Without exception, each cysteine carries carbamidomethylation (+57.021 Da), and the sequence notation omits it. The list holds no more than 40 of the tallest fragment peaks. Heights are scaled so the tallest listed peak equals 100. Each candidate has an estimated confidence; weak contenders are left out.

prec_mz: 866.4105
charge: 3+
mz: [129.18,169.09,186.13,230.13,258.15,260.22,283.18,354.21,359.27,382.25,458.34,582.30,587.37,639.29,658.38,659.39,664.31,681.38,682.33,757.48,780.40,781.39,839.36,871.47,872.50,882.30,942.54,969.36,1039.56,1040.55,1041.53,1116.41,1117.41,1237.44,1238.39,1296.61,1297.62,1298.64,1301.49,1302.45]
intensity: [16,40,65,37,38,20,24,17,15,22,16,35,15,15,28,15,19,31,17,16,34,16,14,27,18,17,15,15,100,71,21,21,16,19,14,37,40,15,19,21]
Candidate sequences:
  GQFSM(ox)EFSHYAPCPANVAEVVIK (confident)
Monoisotopic mass: 2596.2090 Da
Mass error: +0.2 ppm
Bond coverage: 11 of 22
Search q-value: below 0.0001
Protein match: Elongation factor G 2 (fusA2, Q10W80)
Taxon: Trichodesmium erythraeum
Measured neutral mass: 2596.210 Da
Stretches of unproven order: G1-Q2, F3-A11, P12-C13, I22-K23
Fragment annotation: 169.09 (b2-NH3); 186.13 (b2); 230.13 (y4²⁺); 260.22 (y2); 359.27 (y3); 458.34 (y4); 587.37 (y5); 658.38 (y6); 659.39 (y6 iso1); 757.48 (y7); 871.47 (y8); 872.50 (y8 iso1); 942.54 (y9); 1039.56 (y10); 1040.55 (y10 iso1); 1296.61 (y12); 1301.49 (b11)

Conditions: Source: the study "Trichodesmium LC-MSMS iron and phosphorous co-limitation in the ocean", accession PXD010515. Species of origin: Trichodesmium erythraeum IMS101. Conditions of this sample: strain: IMS101. Cleavage enzyme: trypsin. Measurements were performed with Orbitrap Fusion as the instrument. Fragment m/z values are accurate only to about 0.5.